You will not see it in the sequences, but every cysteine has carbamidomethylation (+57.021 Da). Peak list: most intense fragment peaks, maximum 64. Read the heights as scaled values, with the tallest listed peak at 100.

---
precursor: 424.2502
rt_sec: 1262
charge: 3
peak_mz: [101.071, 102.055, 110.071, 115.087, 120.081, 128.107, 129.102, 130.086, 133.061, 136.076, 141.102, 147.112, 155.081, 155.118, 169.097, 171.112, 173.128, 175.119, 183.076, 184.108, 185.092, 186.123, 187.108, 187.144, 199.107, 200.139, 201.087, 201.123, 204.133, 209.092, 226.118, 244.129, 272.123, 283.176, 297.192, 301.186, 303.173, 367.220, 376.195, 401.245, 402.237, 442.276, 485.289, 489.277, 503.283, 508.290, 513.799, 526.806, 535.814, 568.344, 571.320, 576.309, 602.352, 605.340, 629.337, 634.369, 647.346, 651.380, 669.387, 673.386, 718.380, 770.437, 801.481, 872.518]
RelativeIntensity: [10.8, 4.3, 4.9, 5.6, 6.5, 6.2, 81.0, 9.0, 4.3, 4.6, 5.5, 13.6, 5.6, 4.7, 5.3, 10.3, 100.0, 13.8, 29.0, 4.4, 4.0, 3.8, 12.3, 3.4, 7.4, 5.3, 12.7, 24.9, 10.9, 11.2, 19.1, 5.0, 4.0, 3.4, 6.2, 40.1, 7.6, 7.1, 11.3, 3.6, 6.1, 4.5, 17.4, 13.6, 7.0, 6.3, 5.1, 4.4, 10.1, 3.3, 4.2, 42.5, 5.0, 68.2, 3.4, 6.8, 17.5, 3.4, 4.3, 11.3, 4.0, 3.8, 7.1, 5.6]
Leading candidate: TVTPAKAVTTPGK (prob. 0.99)
Elemental formula: C56H99N15O18
Calculated monoisotopic mass: 1269.7293 Da
Mass error: -0.4 ppm
Intensity explained: 49%
Bond coverage: 11 of 12
Source protein: Nucleolin (NCL, P19338)
Observed mass: 1269.729 Da
Ions assigned:
147.112 → y1
204.133 → y2
301.186 → y3
402.237 → y4
503.283 → y5
602.352 → y6
673.386 → y7
801.481 → y8
401.245 → y8^2
872.518 → y9
485.289 → y10^2
535.814 → y11^2
201.123 → b2
669.387 → b7
129.102 → y1-H2O
130.086 → y1-NH3
186.123 → y2-H2O
187.108 → y2-NH3
283.176 → y3-H2O
526.806 → y11-H2O^2
651.380 → b7-H2O
173.128 → a2
297.192 → internal-PAK
568.344 → internal-PAKAVT

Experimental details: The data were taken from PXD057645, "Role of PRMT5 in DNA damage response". Sample species: Homo sapiens. Sample conditions: treatment: untreated. The peptides come from proteins digested with trypsin. Note that the data were acquired on Orbitrap Exploris 240 with HCD fragmentation.